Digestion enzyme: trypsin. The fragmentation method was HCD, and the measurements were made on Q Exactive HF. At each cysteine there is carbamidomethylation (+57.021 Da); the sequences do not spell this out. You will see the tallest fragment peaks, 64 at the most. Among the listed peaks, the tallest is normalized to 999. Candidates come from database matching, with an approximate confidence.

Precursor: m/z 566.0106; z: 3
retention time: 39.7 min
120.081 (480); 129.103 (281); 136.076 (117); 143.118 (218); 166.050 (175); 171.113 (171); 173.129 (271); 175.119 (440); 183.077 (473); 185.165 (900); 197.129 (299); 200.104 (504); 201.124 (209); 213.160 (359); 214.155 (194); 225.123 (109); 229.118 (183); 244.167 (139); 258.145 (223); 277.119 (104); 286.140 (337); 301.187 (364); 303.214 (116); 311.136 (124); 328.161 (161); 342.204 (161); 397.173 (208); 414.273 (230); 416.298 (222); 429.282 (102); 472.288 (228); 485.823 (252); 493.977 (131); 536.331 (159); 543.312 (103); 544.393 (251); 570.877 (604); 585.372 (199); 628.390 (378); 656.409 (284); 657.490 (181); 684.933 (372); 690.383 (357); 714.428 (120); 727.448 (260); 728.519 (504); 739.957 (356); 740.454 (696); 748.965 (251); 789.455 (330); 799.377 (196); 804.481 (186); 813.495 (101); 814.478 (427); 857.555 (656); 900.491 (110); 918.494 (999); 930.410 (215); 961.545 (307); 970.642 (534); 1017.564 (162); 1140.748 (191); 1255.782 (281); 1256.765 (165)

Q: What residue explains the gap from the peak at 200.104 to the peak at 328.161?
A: The gap is 128.057, which matches glutamine (Q), residue mass 128.059.

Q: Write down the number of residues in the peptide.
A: Peptide length = 15 residues.

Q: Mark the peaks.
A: y1 175.119, b2-NH3 183.077, b2 200.104, int. LD-CO 201.124, int. LD 229.118, int. LDG 286.140, y2 303.214, b3-NH3 311.136, b3 328.161, y3 416.298, y7²⁺ 429.282, y8²⁺ 485.823, y4 544.393, y10²⁺ 570.877, y11²⁺ 628.390, y12²⁺ 684.933, y6 728.519, y13-H2O²⁺ 739.957, y13-NH3²⁺ 740.454, y13²⁺ 748.965, y14-NH3²⁺ 804.481, y7 857.555, y8 970.642, y10 1140.748, y11 1255.782

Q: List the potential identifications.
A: {"AQQLDGLLEALKLKR": "secure"}
Probably co-isolated: VAFSAALSLPR, 2+, precursor 566.33. Ions: b2 171.113, y4 472.288, y5 585.372, y6 656.409, y7 727.448, y8 814.478, y9 961.545